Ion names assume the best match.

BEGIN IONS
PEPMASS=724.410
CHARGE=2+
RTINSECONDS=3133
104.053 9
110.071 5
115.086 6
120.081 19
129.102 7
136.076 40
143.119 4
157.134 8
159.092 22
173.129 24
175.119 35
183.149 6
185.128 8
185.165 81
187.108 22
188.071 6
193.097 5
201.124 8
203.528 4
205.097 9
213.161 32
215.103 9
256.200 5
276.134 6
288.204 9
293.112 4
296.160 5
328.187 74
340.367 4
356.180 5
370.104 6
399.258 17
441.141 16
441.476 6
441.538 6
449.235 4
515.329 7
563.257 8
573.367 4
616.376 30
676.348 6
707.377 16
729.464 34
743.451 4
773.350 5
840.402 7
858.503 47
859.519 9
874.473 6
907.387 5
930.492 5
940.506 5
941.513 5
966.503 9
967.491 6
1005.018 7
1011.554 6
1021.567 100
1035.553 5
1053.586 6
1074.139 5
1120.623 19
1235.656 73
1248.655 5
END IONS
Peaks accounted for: 175.119 [y(1) +R], 288.204 [y(2) +L], 515.329 [y(4) +NL], 616.376 [y(5) +T], 729.464 [y(6) +L], 858.503 [y(7) +E], 1021.567 [y(8) +Y], 1120.623 [y(9) +V], 1235.656 [y(10) +D], 213.161 [b(2) +LV], 328.187 [b(3) +D], 185.165 [a(2)], 187.108 [internal-VD-CO], 215.103 [internal-VD], 293.112 [internal-YE], 136.076 [imm Y]
Likeliest peptide: LVDVYELTNLLR (confidence 0.99)
PTMs: none | Formula: C66H110N16O20 | Matched intensity: 63% | Precursor neutral mass: 1446.805 Da | Residues the ladder does not order: L1-V2, N9-L10

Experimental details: The sample derives from Homo sapiens. Experimental condition: run type: fraction series; strain: MHCC97H; material: cells; health: hepatocellular carcinoma; method: Q Exactive, data-dependent LC-MS/MS; fraction: fraction 18. The fragments were produced by HCD.